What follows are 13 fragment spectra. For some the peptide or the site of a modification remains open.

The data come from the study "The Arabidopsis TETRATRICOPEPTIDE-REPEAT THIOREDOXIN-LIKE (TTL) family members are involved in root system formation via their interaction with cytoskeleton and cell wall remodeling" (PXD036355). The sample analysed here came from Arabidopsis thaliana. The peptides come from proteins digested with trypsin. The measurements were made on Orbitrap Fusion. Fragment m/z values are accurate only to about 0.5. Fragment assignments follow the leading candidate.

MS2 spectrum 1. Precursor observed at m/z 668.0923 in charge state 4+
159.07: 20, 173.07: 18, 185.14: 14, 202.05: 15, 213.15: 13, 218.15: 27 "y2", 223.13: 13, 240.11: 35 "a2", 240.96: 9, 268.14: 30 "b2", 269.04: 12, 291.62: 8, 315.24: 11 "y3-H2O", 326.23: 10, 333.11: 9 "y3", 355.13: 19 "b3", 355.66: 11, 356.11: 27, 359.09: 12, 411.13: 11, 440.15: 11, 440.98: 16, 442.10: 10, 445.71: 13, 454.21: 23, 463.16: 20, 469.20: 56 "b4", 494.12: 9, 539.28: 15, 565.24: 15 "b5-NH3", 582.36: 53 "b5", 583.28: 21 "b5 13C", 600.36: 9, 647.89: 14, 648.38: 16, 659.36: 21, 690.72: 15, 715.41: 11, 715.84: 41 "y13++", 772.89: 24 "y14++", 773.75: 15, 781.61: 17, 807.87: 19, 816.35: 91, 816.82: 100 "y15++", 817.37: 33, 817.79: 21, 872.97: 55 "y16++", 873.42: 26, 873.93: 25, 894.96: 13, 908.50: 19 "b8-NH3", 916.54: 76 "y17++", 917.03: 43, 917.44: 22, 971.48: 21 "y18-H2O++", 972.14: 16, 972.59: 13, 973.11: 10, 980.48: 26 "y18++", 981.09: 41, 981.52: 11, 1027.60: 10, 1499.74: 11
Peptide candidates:
1) [Delta:H(2)C(2)]-QISNLQQSISDAEQRGENALKDAK: probable, 90%
Modifications: an acetaldehyde adduct on the N-terminus | Monoisotopic mass: 2668.3416 Da | Precursor error: -0.6 ppm | Bond coverage: 12 of 23

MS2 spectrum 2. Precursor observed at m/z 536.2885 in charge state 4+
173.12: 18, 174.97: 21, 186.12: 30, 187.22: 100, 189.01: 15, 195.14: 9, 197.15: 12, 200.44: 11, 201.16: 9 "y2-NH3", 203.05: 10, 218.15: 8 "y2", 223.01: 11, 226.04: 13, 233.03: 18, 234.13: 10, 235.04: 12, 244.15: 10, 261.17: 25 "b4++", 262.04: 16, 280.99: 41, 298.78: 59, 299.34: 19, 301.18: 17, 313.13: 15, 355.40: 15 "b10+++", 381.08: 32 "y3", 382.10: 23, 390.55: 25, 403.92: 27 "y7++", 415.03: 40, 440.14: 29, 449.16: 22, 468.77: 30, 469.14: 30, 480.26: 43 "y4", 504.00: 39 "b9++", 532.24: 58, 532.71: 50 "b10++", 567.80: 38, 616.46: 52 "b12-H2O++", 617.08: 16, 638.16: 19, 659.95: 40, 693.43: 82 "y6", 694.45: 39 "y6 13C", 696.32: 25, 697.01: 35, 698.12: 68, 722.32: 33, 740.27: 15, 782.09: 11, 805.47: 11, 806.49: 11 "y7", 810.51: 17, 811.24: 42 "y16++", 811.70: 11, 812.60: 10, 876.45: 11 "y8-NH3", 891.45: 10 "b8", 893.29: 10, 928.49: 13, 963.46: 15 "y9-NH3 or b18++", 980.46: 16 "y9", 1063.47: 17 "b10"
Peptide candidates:
1) K[Carbamidomethyl]VHVGQGQDGVSSINVVYAK: unlikely, 35%
2) [Carbamidomethyl]-KVHVGQGQDGVSSINVVYAK: unlikely, 20%
3) KVH[Carbamidomethyl]VGQGQDGVSSINVVYAK: unlikely, 15%
The peaks do not settle the modification site.

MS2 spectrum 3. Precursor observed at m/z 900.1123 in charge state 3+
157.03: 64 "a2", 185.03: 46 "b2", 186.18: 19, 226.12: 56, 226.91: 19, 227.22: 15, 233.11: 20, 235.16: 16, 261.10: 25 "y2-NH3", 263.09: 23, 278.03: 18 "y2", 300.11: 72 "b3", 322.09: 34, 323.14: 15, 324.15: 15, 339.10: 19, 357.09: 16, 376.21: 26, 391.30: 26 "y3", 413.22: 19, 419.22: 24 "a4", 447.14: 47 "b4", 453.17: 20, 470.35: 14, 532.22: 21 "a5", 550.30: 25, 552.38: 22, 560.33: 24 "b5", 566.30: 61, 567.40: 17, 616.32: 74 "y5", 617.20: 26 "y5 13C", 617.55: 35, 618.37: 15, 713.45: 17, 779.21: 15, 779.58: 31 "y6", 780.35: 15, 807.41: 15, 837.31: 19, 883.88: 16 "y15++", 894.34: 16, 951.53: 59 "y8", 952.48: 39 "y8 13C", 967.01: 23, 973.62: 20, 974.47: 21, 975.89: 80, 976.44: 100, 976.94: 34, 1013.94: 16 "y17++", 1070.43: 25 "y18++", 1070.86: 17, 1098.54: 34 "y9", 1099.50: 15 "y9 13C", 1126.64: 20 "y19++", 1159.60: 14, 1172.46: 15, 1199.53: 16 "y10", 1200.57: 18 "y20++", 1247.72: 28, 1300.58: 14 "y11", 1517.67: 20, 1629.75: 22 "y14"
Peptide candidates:
1) ALDFILGW[Oxidation]HLDTTTFGDYPQIMK: likely, 70%

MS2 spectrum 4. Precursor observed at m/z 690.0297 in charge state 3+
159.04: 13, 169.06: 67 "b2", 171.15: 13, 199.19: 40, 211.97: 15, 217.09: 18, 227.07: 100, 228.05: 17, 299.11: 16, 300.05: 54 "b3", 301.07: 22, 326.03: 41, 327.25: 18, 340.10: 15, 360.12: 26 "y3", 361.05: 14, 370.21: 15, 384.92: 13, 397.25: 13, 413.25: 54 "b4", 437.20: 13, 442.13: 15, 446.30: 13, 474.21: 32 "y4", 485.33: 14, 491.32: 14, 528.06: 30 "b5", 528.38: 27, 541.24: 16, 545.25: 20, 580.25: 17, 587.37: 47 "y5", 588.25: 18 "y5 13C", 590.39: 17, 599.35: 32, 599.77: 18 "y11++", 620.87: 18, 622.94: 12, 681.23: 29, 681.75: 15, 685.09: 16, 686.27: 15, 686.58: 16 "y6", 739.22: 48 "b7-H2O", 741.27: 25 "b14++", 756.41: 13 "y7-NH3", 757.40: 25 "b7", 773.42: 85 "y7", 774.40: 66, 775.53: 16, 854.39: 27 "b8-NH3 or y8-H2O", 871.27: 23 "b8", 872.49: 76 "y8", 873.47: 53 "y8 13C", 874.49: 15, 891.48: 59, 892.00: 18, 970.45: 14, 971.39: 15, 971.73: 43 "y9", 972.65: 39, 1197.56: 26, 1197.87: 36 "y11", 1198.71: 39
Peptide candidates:
1) [Delta:H(2)C(2)]-AAMLDQTNPEVVSVLNNVK: probable, 90%
Modifications: an acetaldehyde adduct on the N-terminus | Monoisotopic mass: 2067.0670 Da | Precursor error: +0.1 ppm | Bond coverage: 13 of 18

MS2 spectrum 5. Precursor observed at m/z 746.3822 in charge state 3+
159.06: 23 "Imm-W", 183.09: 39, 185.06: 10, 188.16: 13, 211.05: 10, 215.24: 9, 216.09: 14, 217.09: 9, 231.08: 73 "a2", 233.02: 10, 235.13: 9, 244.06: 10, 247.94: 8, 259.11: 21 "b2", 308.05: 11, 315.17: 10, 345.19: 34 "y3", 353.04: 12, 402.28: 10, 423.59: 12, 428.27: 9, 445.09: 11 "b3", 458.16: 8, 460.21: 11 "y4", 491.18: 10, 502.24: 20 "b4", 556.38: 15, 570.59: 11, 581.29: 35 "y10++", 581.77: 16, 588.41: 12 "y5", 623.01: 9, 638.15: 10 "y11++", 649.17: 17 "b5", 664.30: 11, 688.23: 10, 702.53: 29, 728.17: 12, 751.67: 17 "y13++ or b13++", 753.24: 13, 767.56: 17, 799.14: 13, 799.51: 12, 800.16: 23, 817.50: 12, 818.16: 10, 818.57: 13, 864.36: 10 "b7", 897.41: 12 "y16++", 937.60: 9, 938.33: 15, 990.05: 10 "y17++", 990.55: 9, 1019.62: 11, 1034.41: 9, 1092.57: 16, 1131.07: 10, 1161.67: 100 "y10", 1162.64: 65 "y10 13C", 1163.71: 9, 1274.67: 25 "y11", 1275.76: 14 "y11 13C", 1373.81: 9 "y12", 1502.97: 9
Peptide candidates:
1) [Delta:H(2)C(2)]-TMWGFSQVLPIDTFKDPTK: probable, 85%
Modifications: an acetaldehyde adduct on the N-terminus | Monoisotopic mass: 2236.1238 Da | Precursor error: +0.4 ppm | Bond coverage: 10 of 18

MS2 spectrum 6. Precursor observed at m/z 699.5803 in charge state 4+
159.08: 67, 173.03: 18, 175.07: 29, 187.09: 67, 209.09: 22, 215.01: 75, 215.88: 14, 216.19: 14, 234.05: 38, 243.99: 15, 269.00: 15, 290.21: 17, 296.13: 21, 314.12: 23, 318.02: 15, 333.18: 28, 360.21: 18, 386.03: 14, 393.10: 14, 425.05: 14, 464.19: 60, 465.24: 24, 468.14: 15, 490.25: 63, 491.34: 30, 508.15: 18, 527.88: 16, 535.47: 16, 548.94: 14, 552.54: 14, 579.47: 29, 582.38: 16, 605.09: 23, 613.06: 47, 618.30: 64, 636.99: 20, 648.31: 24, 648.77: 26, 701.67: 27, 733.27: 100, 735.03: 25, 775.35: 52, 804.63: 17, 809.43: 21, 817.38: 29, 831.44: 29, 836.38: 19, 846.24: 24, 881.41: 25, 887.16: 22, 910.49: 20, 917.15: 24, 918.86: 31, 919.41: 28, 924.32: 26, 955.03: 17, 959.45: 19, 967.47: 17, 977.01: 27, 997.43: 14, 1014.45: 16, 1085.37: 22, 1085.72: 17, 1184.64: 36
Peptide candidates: not identified

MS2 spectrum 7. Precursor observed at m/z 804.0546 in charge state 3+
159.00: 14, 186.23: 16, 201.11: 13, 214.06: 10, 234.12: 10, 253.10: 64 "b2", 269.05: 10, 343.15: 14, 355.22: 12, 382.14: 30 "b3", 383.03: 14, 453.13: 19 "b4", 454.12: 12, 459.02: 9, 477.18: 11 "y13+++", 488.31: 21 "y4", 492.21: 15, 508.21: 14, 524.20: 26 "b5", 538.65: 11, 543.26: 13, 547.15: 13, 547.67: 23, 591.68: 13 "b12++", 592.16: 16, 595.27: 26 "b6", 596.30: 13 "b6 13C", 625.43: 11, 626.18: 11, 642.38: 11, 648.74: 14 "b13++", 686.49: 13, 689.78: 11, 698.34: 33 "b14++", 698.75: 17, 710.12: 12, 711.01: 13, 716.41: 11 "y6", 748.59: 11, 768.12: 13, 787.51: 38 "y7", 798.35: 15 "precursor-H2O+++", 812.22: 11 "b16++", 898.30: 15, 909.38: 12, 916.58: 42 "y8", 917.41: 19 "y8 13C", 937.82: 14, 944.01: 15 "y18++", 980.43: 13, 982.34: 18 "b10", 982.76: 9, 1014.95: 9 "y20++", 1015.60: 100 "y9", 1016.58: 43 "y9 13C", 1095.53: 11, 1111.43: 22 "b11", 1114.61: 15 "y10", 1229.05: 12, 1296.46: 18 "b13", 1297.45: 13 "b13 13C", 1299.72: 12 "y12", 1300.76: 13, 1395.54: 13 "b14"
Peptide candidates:
1) DHEAAAN[Deamidated]GNTEANVVEAVENVKK: probable, 90%
2) DHEAAANGN[Deamidated]TEANVVEAVENVKK: unlikely, 5%
The peaks do not settle the modification site.
Modifications: deamidation on N7 | Monoisotopic mass: 2409.1408 Da | Precursor error: +0.5 ppm | Bond coverage: 14 of 22

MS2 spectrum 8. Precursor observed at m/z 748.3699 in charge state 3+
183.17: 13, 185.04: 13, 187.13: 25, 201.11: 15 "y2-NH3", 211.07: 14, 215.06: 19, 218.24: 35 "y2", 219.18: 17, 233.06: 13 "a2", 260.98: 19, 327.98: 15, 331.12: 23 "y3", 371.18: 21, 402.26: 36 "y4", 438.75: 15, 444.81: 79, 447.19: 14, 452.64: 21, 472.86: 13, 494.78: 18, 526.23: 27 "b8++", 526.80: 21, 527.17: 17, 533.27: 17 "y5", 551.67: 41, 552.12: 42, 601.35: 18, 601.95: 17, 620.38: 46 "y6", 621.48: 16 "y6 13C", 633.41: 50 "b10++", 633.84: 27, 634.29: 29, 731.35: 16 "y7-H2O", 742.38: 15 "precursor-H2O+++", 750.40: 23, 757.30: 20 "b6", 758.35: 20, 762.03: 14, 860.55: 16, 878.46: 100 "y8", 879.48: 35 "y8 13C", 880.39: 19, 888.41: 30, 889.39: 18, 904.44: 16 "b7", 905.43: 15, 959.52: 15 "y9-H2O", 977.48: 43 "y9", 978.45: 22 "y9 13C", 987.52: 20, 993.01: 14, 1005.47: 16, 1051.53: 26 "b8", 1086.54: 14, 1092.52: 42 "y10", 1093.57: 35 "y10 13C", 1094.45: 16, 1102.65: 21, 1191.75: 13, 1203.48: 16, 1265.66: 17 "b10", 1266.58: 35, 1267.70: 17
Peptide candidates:
1) YPLVHFFM[Oxidation]VDVEESMALAK picked at isotope +1: confident, 99%
Modifications: oxidation on M8 | Monoisotopic mass: 2241.0850 Da | Bond coverage: 11 of 18

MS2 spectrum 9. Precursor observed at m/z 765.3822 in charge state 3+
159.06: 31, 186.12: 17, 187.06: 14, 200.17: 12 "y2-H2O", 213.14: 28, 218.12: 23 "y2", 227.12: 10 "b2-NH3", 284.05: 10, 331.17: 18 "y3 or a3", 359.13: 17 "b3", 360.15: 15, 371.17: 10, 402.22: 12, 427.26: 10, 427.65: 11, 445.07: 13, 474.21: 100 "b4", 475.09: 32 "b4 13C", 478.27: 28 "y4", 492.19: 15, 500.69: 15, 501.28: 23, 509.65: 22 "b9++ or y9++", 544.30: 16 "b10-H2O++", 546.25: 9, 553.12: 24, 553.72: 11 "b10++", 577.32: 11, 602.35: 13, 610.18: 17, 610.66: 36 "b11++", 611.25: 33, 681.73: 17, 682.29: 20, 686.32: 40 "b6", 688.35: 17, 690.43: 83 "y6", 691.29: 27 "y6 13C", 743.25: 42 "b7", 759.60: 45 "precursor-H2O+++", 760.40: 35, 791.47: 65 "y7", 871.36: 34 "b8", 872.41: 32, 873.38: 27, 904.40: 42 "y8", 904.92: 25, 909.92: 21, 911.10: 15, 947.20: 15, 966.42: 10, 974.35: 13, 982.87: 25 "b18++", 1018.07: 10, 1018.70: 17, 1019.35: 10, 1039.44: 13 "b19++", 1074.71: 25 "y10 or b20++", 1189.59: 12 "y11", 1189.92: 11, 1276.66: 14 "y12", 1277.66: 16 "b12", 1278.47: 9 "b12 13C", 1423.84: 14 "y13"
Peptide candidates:
1) SRDDPN[Deamidated]GKFSDGLITPDFLAK: confident, 98%
Modifications: deamidation on N6 | Monoisotopic mass: 2293.1226 Da | Precursor error: +0.9 ppm | Bond coverage: 15 of 20

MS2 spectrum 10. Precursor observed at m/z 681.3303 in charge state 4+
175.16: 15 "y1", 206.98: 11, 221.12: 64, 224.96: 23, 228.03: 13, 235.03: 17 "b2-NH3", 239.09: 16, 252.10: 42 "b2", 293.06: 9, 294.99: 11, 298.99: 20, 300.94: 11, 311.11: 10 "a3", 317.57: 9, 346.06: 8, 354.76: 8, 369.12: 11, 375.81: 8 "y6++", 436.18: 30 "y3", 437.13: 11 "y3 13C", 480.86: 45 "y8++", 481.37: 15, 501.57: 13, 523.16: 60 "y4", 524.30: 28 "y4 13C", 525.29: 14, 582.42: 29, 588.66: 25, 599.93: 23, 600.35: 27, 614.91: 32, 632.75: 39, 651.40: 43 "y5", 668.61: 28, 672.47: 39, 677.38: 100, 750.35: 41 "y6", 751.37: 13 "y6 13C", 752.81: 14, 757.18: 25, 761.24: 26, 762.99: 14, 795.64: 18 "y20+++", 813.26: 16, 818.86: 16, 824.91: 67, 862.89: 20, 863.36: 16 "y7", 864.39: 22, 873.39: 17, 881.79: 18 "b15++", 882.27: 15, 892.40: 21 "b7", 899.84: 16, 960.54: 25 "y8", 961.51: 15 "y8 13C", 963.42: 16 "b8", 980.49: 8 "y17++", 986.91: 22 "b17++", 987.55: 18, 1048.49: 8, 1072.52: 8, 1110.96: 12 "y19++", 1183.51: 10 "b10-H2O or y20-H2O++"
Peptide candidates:
1) HNSYTC[Carbamidomethyl]EATHK[Carbamidomethyl]TSTSPIVKSFNR: likely, 65%
2) HNSYTC[Carbamidomethyl]EATH[Carbamidomethyl]KTSTSPIVKSFNR: unlikely, 20%
The peaks do not settle the modification site.

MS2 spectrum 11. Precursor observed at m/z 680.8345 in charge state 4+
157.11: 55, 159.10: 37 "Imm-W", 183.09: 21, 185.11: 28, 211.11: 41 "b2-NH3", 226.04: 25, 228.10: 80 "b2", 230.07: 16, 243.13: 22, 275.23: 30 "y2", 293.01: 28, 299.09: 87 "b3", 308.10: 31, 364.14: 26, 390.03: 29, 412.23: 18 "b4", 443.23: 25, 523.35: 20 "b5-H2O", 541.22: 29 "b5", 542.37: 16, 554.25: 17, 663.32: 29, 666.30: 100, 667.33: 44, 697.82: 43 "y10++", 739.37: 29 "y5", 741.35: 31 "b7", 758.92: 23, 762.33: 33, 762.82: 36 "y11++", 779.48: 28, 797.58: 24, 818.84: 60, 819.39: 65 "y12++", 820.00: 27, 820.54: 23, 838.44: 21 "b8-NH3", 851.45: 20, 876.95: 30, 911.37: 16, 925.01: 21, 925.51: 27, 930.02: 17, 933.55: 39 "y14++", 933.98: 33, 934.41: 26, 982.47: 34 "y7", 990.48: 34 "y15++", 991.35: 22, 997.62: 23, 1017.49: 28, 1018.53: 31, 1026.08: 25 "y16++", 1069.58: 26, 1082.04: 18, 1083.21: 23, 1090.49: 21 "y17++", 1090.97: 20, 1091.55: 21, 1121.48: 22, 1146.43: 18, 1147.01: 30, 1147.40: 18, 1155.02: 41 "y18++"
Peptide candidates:
1) VQALEEANNDLENK[Carbamidomethyl]IQDWYDKK: possible, 45%
2) VQALEEANNDLENKIQD[Carbamidomethyl]WYDKK: unlikely, 20%
The peaks do not settle the modification site.

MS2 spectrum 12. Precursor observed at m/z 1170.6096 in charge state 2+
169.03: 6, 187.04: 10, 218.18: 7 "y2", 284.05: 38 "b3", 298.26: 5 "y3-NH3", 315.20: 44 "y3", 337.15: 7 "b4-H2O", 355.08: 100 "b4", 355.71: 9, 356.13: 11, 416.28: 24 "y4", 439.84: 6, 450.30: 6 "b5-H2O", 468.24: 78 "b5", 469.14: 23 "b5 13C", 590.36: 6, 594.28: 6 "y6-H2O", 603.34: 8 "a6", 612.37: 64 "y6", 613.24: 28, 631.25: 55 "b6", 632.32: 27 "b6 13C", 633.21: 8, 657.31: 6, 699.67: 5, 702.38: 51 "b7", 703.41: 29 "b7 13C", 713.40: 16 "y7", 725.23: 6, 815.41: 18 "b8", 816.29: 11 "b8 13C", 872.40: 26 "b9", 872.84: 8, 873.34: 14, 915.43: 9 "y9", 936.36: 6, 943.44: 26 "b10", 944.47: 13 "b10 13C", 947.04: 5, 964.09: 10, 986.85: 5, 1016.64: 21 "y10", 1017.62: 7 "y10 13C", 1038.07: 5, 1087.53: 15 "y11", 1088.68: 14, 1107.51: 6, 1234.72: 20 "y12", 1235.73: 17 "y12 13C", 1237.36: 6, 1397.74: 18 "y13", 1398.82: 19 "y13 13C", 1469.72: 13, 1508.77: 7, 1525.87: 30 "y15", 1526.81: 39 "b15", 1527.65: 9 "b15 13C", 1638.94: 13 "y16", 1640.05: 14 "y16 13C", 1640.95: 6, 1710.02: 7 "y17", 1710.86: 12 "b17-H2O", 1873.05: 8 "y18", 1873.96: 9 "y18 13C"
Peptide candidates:
1) [Delta:H(2)C(2)]-AGEALYALGAYFATTTTPVTPAK: probable, 90%
Modifications: an acetaldehyde adduct on the N-terminus | Monoisotopic mass: 2339.2049 Da | Precursor error: -0.1 ppm | Bond coverage: 18 of 22

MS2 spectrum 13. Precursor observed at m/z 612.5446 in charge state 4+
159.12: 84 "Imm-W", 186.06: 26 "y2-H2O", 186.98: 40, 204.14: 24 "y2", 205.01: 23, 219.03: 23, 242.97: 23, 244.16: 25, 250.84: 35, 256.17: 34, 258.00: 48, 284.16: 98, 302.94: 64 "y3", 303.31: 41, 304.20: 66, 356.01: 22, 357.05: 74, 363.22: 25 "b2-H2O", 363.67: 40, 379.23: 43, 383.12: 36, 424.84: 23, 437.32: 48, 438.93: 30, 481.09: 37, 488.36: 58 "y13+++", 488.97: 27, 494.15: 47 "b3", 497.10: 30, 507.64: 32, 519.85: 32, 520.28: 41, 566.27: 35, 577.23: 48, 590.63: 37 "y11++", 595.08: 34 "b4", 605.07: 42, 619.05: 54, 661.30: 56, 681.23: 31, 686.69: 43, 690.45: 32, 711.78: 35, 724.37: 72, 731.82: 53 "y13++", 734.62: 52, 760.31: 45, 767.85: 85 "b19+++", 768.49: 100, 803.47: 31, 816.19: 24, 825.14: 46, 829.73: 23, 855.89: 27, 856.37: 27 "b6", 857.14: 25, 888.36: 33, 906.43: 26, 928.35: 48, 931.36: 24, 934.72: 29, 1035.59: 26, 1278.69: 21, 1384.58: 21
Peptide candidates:
1) [Carbamidomethyl]-HWITFNEPWVFSHAGYDVGK: unlikely, 35%